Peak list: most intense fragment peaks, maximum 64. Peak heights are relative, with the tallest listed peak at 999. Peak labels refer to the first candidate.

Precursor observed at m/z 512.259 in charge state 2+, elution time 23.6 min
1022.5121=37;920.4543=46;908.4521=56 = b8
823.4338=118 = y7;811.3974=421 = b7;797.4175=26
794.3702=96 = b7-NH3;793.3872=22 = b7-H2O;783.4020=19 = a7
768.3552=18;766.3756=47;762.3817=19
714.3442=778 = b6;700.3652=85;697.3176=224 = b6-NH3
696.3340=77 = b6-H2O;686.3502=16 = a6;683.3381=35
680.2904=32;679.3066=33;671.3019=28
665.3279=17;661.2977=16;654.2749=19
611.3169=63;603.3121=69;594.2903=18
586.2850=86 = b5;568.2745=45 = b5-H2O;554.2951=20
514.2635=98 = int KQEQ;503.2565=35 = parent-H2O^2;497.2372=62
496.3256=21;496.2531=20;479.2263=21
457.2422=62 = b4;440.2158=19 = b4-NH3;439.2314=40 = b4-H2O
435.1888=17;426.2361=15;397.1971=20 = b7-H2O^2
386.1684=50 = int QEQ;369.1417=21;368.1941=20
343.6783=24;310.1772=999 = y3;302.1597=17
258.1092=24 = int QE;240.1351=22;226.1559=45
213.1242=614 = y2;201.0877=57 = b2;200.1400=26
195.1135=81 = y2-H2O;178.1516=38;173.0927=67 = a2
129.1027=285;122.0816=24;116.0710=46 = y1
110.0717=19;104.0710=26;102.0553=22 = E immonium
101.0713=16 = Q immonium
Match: AEKQEQPPP [almost certain, 99%]
Chemical formula: C44H70N12O16 | Explained intensity: 76% | Bonds covered: 6 of 8

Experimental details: Sample source (organism): Homo sapiens. Conditions of this sample: strain: HCT116; material: colon cancer cells. Sample preparation did not include digestion with a protease. Instrument: Orbitrap Fusion Lumos.